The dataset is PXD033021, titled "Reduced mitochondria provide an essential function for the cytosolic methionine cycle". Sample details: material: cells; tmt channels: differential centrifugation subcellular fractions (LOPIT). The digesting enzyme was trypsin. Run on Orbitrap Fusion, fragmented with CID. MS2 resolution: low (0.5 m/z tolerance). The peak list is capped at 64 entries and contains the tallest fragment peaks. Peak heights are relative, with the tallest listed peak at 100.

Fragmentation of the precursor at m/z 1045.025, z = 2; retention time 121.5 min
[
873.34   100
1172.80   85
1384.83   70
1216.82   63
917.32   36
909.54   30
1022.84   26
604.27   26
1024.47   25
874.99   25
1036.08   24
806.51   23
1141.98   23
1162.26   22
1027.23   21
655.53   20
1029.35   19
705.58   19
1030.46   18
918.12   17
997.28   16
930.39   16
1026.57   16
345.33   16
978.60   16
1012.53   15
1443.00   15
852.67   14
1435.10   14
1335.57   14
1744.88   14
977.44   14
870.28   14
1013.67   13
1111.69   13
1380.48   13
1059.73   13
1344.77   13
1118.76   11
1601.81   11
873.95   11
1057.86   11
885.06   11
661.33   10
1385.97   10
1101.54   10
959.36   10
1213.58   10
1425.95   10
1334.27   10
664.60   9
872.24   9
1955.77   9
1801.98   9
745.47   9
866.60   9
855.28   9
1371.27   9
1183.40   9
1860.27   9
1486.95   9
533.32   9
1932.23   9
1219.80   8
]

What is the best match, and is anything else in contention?
[TMT6plex]-DSTATPDLADQWAAEIR
Confidence: confident, 99%

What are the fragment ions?
345.33 [b1], 533.32 [b3], 604.27 [b4], 705.58 [b5], 745.47 [y6], 873.34 [y16²⁺ or y7], 917.32 [b7], 1012.53 [b8-H2O], 1036.08 [p-H2O²⁺], 1059.73 [y9], 1101.54 [b9], 1172.80 [y10], 1216.82 [b10], 1344.77 [b11], 1384.83 [y12], 1385.97 [y12 M+1], 1601.81 [b13], 1744.88 [y16], 1801.98 [b15]

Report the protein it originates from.
SWI/SNF chromatin-remodeling complex subunit snf22 (PAPYR_3958, A0ABQ8UT29), residues 1248 to 1264.

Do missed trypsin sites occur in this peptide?
None.